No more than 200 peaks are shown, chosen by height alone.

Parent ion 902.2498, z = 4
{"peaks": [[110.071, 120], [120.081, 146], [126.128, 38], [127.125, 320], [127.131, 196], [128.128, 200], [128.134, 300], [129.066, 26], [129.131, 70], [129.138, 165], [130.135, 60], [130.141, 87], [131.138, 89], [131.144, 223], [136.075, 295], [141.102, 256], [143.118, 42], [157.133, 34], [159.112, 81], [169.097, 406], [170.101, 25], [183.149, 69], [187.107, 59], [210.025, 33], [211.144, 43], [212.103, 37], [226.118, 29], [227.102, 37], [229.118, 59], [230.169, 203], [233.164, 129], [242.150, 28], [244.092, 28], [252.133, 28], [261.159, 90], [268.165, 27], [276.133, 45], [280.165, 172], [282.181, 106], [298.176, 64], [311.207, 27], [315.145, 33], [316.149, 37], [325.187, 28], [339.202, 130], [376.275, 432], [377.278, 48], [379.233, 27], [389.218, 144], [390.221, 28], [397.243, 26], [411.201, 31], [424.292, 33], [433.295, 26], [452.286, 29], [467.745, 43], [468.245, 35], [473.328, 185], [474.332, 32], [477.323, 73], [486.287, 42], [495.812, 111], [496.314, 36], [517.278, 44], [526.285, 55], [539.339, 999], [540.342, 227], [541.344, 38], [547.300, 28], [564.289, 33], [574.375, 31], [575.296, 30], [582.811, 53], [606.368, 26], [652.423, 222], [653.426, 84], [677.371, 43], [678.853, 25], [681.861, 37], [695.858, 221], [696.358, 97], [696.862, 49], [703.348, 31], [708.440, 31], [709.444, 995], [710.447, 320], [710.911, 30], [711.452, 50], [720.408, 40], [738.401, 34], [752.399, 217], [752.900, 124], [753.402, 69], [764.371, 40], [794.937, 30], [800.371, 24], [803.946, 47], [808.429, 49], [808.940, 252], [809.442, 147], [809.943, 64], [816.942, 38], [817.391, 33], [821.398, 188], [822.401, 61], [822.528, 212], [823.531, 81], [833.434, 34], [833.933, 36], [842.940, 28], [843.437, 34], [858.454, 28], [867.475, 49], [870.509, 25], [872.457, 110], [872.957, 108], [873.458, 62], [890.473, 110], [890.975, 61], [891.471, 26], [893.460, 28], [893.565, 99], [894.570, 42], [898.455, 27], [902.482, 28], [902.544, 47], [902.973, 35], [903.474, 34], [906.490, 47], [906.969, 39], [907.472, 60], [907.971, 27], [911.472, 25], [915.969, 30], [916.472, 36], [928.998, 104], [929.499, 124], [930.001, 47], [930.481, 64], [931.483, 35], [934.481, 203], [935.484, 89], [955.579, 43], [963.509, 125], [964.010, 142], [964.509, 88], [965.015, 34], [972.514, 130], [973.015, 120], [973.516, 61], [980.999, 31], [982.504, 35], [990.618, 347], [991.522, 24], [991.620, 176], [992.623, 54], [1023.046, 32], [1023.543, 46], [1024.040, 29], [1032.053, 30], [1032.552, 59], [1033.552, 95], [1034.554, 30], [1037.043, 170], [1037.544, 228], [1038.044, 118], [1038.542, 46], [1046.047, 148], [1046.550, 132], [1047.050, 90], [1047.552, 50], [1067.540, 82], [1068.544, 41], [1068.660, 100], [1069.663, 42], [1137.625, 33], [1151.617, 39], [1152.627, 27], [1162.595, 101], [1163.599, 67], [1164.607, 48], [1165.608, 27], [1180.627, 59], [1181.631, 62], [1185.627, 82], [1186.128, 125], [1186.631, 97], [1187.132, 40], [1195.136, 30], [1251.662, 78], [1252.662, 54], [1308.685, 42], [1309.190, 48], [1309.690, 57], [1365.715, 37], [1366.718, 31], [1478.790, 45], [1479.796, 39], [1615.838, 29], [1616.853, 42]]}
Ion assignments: y1 +K[TMT6plex] at 376.275, y2 +Y at 539.339, y3 +I at 652.423, y4 +G at 709.444, y5 +L at 822.528, y6 +A at 893.565, y7 +P at 990.618, y7²⁺ at 495.812, b2 +IF at 261.159, b3 +Q at 389.218, b4 +W at 575.296, b6 +QN at 817.391, b7 +I at 930.481, b8 +H at 1067.540, b9 +L at 1180.627, b10 +A at 1251.662, b11 +G at 1308.685, b12 +G at 1365.715, b13 +L at 1478.790, b14 +H at 1615.838, b14²⁺ at 808.429, b15²⁺ +Q at 872.457, b16²⁺ +L at 928.998, b17²⁺ +S at 972.514, b18²⁺ +F at 1046.047, b6-NH3 at 800.371, b17-H2O²⁺ at 963.509, b18-H2O²⁺ at 1037.043, b21-H2O²⁺ at 1185.627, a2 at 233.164, a4 at 547.300, a7 at 902.482, a9 at 1152.627, AG internal at 129.066, PA-CO internal at 141.102, SV-CO internal at 159.112, PA internal at 169.097, PL-CO internal at 183.149, SV internal at 187.107, PL internal at 211.144, EP internal at 227.102, VE internal at 229.118, QL internal at 242.150, FQ internal at 276.133, PLS-H2O internal at 280.165, PAL internal at 282.181, PLS internal at 298.176, QW internal at 315.145, SVE internal at 316.149, PALG internal at 339.202, PLSV internal at 397.243, PALGI internal at 452.286, PLSVE internal at 526.285, Imm-H at 110.071, Imm-F at 120.081, Imm-Y at 136.075, cleaved tag at 230.169, reporter at 126.128, reporter at 127.125, reporter at 127.131, reporter at 128.128, reporter at 128.134, reporter at 129.131, reporter at 129.138, reporter at 130.135, reporter at 130.141, reporter at 131.138, reporter at 131.144, PA internal M+1 at 170.101, y1 M+1 at 377.278, b3 M+1 at 390.221, y7²⁺ M+1 at 496.314, y2 M+1 at 540.342, y2 M+2 at 541.344, y3 M+1 at 653.426, y4 M+1 at 710.447, y4 M+2 at 711.452, y5 M+1 at 823.531, b15²⁺ M+1 at 872.957, b15²⁺ M+2 at 873.458, y6 M+1 at 894.570, b16²⁺ M+1 at 929.499, b16²⁺ M+2 at 930.001, b7 M+1 at 931.483, b17-H2O²⁺ M+1 at 964.010, b17-H2O²⁺ M+2 at 964.509, b17-H2O²⁺ M+3 at 965.015, b17²⁺ M+1 at 973.015, b17²⁺ M+2 at 973.516, y7 M+1 at 991.620, y7 M+2 at 992.623, b18-H2O²⁺ M+1 at 1037.544, b18-H2O²⁺ M+2 at 1038.044, b18-H2O²⁺ M+3 at 1038.542, b18²⁺ M+1 at 1046.550, b18²⁺ M+2 at 1047.050, b18²⁺ M+3 at 1047.552, b8 M+1 at 1068.544, b9 M+1 at 1181.631, b21-H2O²⁺ M+1 at 1186.128, b21-H2O²⁺ M+2 at 1186.631, b21-H2O²⁺ M+3 at 1187.132, b10 M+1 at 1252.662, b11 M+1 at 1309.690, b12 M+1 at 1366.718, b13 M+1 at 1479.796, b14 M+1 at 1616.853
Ranked matches:
1. IFQWQNIHLAGGLHQLSFPLSVEPALGIYK[TMT6plex]	0.99
Mods: a TMT 6/10/11-plex tag on K30 | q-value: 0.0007 | Neutral mass: 3604.970 Da | Order not shown by the fragments: I1-F2, Q5-N6, P19-E23

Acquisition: The sample originates from Mus musculus. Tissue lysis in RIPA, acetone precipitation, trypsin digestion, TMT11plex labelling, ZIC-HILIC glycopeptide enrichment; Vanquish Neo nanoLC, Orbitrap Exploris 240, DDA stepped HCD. Recorded for this sample: strain: C57BL/6N; sex: male and female mixed in TMT set. Digestion of the proteins employed trypsin. Acquired on Orbitrap Exploris 240 with HCD.